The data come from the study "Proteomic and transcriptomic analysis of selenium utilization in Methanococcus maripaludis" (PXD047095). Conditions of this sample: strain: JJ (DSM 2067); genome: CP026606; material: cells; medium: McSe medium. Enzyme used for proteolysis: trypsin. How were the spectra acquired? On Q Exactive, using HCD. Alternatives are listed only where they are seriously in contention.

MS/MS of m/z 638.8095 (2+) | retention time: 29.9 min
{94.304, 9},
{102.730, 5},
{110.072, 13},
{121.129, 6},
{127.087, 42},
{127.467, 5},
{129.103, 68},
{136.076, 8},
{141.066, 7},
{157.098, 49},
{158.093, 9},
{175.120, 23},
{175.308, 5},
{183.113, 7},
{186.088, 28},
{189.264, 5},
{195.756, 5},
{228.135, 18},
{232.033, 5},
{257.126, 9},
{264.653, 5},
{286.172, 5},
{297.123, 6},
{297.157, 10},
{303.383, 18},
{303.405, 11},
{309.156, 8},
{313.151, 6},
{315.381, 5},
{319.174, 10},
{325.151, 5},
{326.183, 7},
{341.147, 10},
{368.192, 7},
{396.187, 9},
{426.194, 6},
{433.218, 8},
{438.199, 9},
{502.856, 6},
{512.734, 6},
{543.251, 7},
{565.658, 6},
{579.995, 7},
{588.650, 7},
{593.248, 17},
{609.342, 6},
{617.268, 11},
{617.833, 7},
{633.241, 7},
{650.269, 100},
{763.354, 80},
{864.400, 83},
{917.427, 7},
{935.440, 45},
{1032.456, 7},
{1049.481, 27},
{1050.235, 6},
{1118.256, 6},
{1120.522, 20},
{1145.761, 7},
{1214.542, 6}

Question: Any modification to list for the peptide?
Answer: Yes; carbamidomethylation on C9.

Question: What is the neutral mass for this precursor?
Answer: 1275.604 Da; that is (m/z − 1.00728) times 2.

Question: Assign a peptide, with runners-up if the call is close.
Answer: GVANATLGC[+57.0215]NGSR, 0.99

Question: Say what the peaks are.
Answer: 175.120 [y1] | 319.174 [y3] | 433.218 [y4] | 593.248 [y5] | 650.269 [y6] | 763.354 [y7] | 864.400 [y8] | 935.440 [y9] | 1049.481 [y10] | 1120.522 [y11] | 157.098 [b2] | 228.135 [b3] | 158.093 [y1-NH3] | 633.241 [y6-NH3] | 917.427 [y9-H2O] | 1032.456 [y10-NH3] | 325.151 [b4-NH3] | 396.187 [b5-NH3] | 609.342 [b7-H2O] | 129.103 [a2] | 186.088 [int. AN] | 257.126 [int. ANA]

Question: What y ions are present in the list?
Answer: y1, y3, y4, y5, y6, y7, y8, y9, y10 and y11.

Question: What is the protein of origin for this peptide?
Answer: Uncharacterized protein (DUF169 family) (HNP85_001352, A0A2L1CB44), residues 184 to 196; it is shared, with other genes numbering 5.

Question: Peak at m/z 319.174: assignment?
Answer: At m/z 319.174: y3, corresponding to the last 3 residues (GSR), charge 1+.

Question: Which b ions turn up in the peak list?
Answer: b2 and b3.